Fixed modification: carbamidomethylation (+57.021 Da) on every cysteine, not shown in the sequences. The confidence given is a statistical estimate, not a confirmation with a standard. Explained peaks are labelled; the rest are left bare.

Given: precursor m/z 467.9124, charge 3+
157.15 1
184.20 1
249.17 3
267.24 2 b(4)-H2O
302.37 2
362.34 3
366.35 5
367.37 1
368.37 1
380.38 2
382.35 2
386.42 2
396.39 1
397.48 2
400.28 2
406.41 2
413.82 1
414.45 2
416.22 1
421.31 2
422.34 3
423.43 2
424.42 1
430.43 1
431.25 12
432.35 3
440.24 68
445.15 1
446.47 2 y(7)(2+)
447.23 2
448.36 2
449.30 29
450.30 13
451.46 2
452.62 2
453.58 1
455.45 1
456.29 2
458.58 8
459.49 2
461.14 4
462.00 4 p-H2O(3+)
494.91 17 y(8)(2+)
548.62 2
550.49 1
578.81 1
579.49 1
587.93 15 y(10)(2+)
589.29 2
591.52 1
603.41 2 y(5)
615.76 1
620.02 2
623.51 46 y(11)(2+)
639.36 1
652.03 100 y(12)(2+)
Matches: {"VGAGEPKCPLM[+15.9949]VK": "99%"}
Modified residues: oxidation on M11; Chemical formula: C60H104N16O18S2; Backbone bonds with an ion: 6 of 12; Source protein: Transthyretin (TTR, O46375); Precursor neutral mass: 1400.715 Da; Order not fixed by the main ion series: G4-E5, K7-C8, P9-K13

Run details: The biological material was derived from Borreliella burgdorferi. Experimental condition: run type: fraction series; strain: B31-5A4; material: cell lysate; medium: BSK-II medium; extract: glycerol gradient 10-40% fraction; fraction: fraction 1. Protease for the digest: trypsin. Fragment spectra were generated by CID and measured on LTQ Orbitrap Velos. Fragments were measured at unit resolution, so match them within 0.5 m/z.